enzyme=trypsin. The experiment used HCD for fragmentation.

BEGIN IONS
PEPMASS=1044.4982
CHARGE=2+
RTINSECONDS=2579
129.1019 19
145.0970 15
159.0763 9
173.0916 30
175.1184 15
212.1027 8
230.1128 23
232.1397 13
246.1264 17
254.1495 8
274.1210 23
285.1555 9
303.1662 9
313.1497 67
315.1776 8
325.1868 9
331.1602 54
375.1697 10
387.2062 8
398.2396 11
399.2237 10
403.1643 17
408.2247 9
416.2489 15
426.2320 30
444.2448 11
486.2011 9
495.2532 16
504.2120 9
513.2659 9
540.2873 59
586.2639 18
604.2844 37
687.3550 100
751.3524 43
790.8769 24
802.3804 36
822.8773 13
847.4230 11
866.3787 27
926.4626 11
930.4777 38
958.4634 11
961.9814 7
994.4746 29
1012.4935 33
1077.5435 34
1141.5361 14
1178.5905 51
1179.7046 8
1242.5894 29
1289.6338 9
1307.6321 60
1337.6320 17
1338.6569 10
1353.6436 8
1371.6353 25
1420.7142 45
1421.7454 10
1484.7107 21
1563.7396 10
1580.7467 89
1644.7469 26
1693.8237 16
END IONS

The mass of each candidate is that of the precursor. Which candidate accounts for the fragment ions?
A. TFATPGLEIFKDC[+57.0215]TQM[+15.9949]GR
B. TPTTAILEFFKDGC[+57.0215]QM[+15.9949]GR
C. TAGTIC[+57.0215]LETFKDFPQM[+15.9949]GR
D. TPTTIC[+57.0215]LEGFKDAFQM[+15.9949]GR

C fits best.

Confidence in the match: confident
Ions assigned: [(175.1184, "y1"), (232.1397, "y2"), (751.3524, "y6"), (866.3787, "y7"), (994.4746, "y8"), (1141.5361, "y9"), (1242.5894, "y10"), (1371.6353, "y11"), (1644.7469, "y13"), (822.8773, "y13^2"), (173.0916, "b2"), (230.1128, "b3"), (331.1602, "b4"), (444.2448, "b5"), (1337.6320, "b12"), (1484.7107, "b13"), (315.1776, "y3-CH4SO"), (540.2873, "y5-CH4SO"), (687.3550, "y6-CH4SO"), (802.3804, "y7-CH4SO"), (930.4777, "y8-CH4SO"), (1077.5435, "y9-CH4SO"), (1178.5905, "y10-CH4SO"), (1307.6321, "y11-CH4SO"), (1420.7142, "y12-CH4SO"), (1580.7467, "y13-CH4SO"), (790.8769, "y13-CH4SO^2"), (1693.8237, "y14-CH4SO"), (212.1027, "b3-H2O"), (313.1497, "b4-H2O"), (426.2320, "b5-H2O"), (586.2639, "b6-H2O"), (1563.7396, "b14-H2O"), (145.0970, "a2"), (303.1662, "a4"), (416.2489, "a5"), (1012.4935, "precursor-CH4SO^2"), (159.0763, "internal GT"), (246.1264, "internal IC[+57.0215]-CO"), (274.1210, "internal IC[+57.0215]"), (375.1697, "internal TIC[+57.0215]"), (387.2062, "internal IC[+57.0215]L"), (403.1643, "internal C[+57.0215]LE"), (504.2120, "internal C[+57.0215]LET")]